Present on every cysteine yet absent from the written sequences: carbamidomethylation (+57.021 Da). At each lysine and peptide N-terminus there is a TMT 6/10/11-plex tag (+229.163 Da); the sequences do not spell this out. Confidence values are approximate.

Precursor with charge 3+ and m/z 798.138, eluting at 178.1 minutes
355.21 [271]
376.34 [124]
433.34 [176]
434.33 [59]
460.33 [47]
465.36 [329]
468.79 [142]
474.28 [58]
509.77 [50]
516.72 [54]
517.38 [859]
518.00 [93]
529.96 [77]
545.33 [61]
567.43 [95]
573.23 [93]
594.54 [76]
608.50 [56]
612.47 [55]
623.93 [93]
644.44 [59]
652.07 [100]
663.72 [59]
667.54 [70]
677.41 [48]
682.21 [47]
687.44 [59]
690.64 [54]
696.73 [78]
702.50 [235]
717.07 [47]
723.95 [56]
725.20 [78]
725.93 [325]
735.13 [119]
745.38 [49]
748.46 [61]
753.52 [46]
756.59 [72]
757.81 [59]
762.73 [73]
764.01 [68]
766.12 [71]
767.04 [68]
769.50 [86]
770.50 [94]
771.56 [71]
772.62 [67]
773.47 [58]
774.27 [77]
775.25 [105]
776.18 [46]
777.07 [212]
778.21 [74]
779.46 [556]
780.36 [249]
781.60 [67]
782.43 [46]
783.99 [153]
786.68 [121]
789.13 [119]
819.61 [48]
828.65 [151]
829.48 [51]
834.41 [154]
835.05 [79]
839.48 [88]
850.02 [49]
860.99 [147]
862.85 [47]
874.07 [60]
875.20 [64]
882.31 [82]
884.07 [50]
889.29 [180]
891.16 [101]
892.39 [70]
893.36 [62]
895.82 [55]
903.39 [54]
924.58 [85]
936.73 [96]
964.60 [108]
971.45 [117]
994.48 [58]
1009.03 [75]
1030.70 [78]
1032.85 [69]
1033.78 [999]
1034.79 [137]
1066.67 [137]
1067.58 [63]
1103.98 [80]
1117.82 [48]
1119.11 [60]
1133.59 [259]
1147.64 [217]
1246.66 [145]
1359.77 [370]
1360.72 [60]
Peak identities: 468.79 (y6(2+)), 517.38 (y7(2+)), 567.43 (b9(2+)), 612.47 (y3-NH3), 623.93 (b10(2+)), 779.46 (b5), 780.36 (b5 M+1), 839.48 (y5), 936.73 (y6), 1033.78 (y7), 1034.79 (y7 M+1), 1133.59 (b9), 1246.66 (b10), 1359.77 (b11), 1360.72 (b11 M+1)
Candidate: YTDGLPAADLIPPPLKPR
Match confidence: 99%
Chemical formula: C106[13C]8H184N24[15N]2O29
Calculated monoisotopic mass: 2391.3932 Da
Matched intensity: 35%
Bonds covered: 6 of 17
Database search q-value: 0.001
Observed mass: 2391.392 Da
Stretches of unproven order: Y1-L5, P6-D9, P14-R18

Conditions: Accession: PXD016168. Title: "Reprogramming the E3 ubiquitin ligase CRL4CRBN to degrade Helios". The biological material was derived from Homo sapiens. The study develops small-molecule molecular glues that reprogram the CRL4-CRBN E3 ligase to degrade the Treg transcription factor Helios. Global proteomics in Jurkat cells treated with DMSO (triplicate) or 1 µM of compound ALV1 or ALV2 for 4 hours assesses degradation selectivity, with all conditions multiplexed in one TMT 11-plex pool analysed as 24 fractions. Recorded for this sample: run type: fraction series; strain: Jurkat; material: cells; health: T-cell acute lymphoblastic leukemia cell line; time: 4 hours; tmt channels: vehicle (DMSO) x3, ALV1 1 µM, ALV2 1 µM; fraction: 22. Cleaved with trypsin. These are CID spectra acquired on Orbitrap Fusion Lumos. MS2 resolution: low (0.5 m/z tolerance).